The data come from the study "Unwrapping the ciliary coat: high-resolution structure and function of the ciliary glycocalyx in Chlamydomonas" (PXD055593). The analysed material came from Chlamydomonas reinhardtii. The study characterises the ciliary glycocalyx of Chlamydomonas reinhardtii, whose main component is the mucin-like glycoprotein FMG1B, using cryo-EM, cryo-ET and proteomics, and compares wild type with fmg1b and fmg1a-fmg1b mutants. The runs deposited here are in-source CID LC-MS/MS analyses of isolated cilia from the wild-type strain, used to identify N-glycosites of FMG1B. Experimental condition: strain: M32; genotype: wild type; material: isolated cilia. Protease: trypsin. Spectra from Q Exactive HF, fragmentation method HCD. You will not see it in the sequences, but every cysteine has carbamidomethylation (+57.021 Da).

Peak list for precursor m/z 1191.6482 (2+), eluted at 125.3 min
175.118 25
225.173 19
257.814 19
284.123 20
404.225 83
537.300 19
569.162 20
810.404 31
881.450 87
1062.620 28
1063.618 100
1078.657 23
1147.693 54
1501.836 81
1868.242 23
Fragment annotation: 175.118 [y1], 404.225 [y4], 810.404 [y8], 881.450 [y9], 1501.836 [b15], 284.123 [int PAD]
Possible peptides:
1. RLGAELGTPPLLPADAPPPDSAAR (possible, 60%)
Precursor neutral mass: 2381.282 Da